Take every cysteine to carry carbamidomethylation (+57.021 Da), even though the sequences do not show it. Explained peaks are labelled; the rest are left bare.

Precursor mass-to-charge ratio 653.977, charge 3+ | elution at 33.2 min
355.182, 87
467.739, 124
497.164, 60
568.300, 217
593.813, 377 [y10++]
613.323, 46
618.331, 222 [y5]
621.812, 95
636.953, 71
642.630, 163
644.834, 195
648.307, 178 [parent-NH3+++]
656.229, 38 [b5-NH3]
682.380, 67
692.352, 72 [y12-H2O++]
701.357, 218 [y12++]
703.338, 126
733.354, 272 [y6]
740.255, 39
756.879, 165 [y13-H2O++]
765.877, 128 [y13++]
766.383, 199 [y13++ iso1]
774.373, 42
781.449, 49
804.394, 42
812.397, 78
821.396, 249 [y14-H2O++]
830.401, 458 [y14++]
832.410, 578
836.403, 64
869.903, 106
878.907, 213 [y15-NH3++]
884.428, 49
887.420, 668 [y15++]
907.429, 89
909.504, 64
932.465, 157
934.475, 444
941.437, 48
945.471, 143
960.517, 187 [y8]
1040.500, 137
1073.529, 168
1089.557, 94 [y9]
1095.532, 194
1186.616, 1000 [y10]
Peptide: WNEENTPEKVDWEGVK
Match confidence: 99%
Alternatives: nothing close
PTMs: none
Matched intensity: 56%
Cleavages seen: 9 of 15
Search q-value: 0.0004
Precursor neutral mass: 1958.909 Da
Order not fixed by the main ion series: N5-T6, K9-V10, W12-K16

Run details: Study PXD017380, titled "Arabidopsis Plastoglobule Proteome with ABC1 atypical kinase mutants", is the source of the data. Derived from Arabidopsis thaliana. Recorded for this sample: strain: Col-0; time: 2.5 weeks growth; medium: soil, 16 hour photoperiod. enzyme=trypsin. These spectra were measured on Q Exactive.